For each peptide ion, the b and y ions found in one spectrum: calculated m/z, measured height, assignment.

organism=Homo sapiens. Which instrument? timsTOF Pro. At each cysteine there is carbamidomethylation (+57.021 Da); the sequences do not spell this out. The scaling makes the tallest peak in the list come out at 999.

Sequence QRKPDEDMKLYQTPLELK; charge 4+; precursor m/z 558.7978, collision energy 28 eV
260.197 ... 104 [y2]
300.192 ... 603 [y5^2]
389.239 ... 770 [y3]
496.277 ... 479 [y8^2]
502.324 ... 250 [y4]
599.376 ... 999 [y5]
754.384 ... 510 [b6]
817.404 ... 614 [b13^2]
861.935 ... 656 [y14^2]
922.472 ... 323 [b15^2]
986.993 ... 385 [b16^2]

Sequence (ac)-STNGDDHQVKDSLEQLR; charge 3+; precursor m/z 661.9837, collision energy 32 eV
416.262 ... 315 [y3]
494.775 ... 999 [y8^2]
545.304 ... 397 [y4]
608.338 ... 415 [y10^2]
620.265 ... 362 [b11^2]
658.388 ... 269 [y5]
663.781 ... 397 [b12^2]
676.868 ... 269 [y11^2]
734.381 ... 193 [y12^2]
745.420 ... 350 [y6]
769.275 ... 310 [b7]
791.895 ... 397 [y13^2]
820.405 ... 380 [y14^2]
860.447 ... 228 [y7]
877.427 ... 806 [y15^2]
897.333 ... 228 [b8]
927.951 ... 263 [y16^2]
988.542 ... 152 [y8]
996.402 ... 292 [b9]
1087.611 ... 199 [y9]
1124.497 ... 193 [b10]

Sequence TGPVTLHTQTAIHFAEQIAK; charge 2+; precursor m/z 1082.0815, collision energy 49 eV
331.234 ... 999 [y3]
456.245 ... 465 [b5]
459.293 ... 257 [y4]
569.329 ... 564 [b6]
588.335 ... 435 [y5]
659.372 ... 99 [y6]
706.388 ... 366 [b7]
806.441 ... 336 [y7]
807.436 ... 247 [b8]
935.495 ... 109 [b9]
943.500 ... 455 [y8]
1036.542 ... 99 [b10]
1056.584 ... 297 [y9]
1107.579 ... 643 [b11]
1127.621 ... 119 [y10]
1220.663 ... 623 [b12]
1228.668 ... 109 [y11]
1575.828 ... 376 [b15]
1594.834 ... 425 [y14]

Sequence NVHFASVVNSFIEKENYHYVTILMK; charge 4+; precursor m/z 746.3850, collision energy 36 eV
214.119 ... 639 [b2]
278.153 ... 397 [y2]
351.178 ... 654 [b3]
391.237 ... 382 [y3]
484.751 ... 382 [b9^2]
498.246 ... 566 [b4]
502.784 ... 543 [y8^2]
504.321 ... 397 [y4]
528.267 ... 433 [b10^2]
569.283 ... 610 [b5]
584.315 ... 206 [y9^2]
601.801 ... 338 [b11^2]
605.369 ... 367 [y5]
641.337 ... 433 [y10^2]
656.315 ... 999 [b6]
704.438 ... 154 [y6]
705.858 ... 404 [y11^2]
755.383 ... 397 [b7]
769.905 ... 463 [y12^2]
834.427 ... 639 [y13^2]
851.433 ... 507 [b15^2]
854.452 ... 154 [b8]
867.501 ... 198 [y7]
890.969 ... 426 [y14^2]
908.455 ... 463 [b16^2]
964.503 ... 316 [y15^2]
968.495 ... 81 [b9]
1004.560 ... 330 [y8]
1008.019 ... 250 [y16^2]
1055.527 ... 264 [b10]
1065.040 ... 147 [y17^2]
1114.575 ... 250 [y18^2]
1202.595 ... 184 [b11]
1316.678 ... 220 [y22^2]

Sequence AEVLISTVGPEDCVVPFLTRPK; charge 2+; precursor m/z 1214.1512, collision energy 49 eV
300.155 ... 244 [b3]
413.239 ... 595 [b4]
501.314 ... 117 [y4]
526.324 ... 584 [b5]
613.356 ... 457 [b6]
614.398 ... 128 [y5]
761.467 ... 595 [y6]
813.472 ... 361 [b8]
858.520 ... 553 [y7]
870.493 ... 319 [b9]
957.588 ... 712 [y8]
1096.589 ... 106 [b11]
1216.687 ... 999 [y10]
1614.831 ... 606 [y14]

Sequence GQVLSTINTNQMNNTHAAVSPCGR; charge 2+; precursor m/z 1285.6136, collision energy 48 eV
175.119 ... 119 [y1]
232.140 ... 833 [y2]
285.156 ... 452 [b3]
398.240 ... 274 [b4]
485.272 ... 416 [b5]
489.224 ... 773 [y4]
576.256 ... 143 [y5]
586.320 ... 809 [b6]
675.324 ... 476 [y6]
699.404 ... 190 [b7]
746.361 ... 583 [y7]
817.398 ... 119 [y8]
954.457 ... 321 [y9]
1156.596 ... 250 [b11]
1169.548 ... 309 [y11]
1287.636 ... 999 [b12]

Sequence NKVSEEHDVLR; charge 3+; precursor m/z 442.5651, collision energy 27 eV
288.203 ... 410 [y2]
320.182 ... 375 [y5^2]
342.214 ... 131 [b3]
344.169 ... 392 [b6^2]
387.271 ... 357 [y3]
412.698 ... 452 [b7^2]
429.246 ... 71 [b4]
449.225 ... 345 [y7^2]
492.741 ... 583 [y8^2]
502.298 ... 999 [y4]
542.275 ... 375 [y9^2]
558.288 ... 321 [b5]
576.288 ... 505 [b10^2]
639.357 ... 583 [y5]
768.400 ... 143 [y6]
897.442 ... 274 [y7]
984.474 ... 291 [y8]
1083.543 ... 155 [y9]

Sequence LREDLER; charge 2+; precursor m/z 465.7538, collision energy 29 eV
270.192 ... 99 [b2]
304.162 ... 117 [y2]
399.235 ... 110 [b3]
417.246 ... 336 [y3]
514.262 ... 999 [b4]
532.273 ... 191 [y4]
627.346 ... 340 [b5]
661.315 ... 492 [y5]
756.389 ... 236 [b6]
817.416 ... 99 [y6]

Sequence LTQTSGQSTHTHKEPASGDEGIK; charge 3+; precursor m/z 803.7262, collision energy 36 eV
215.139 ... 504 [b2]
343.198 ... 614 [b3]
437.219 ... 513 [y9^2]
444.245 ... 697 [b4]
446.261 ... 559 [y4]
501.741 ... 477 [y10^2]
531.277 ... 110 [b5]
561.288 ... 367 [y5]
565.788 ... 917 [y11^2]
588.299 ... 238 [b6]
618.309 ... 348 [y6]
634.318 ... 238 [y12^2]
640.305 ... 559 [b12^2]
684.841 ... 211 [y13^2]
704.352 ... 202 [b13^2]
705.341 ... 229 [y7]
716.357 ... 247 [b7]
753.371 ... 614 [y14^2]
768.874 ... 330 [b14^2]
776.378 ... 110 [y8]
803.389 ... 412 [b8]
803.895 ... 257 [y15^2]
847.411 ... 486 [y16^2]
852.919 ... 394 [b16^2]
873.431 ... 697 [y9]
911.440 ... 522 [y17^2]
939.951 ... 669 [y18^2]
982.459 ... 119 [b19^2]
983.467 ... 953 [y19^2]
1002.474 ... 806 [y10]
1033.990 ... 742 [y20^2]
1075.491 ... 92 [b21^2]
1098.020 ... 999 [y21^2]
1130.569 ... 302 [y11]
1132.033 ... 367 [b22^2]
1148.544 ... 578 [y22^2]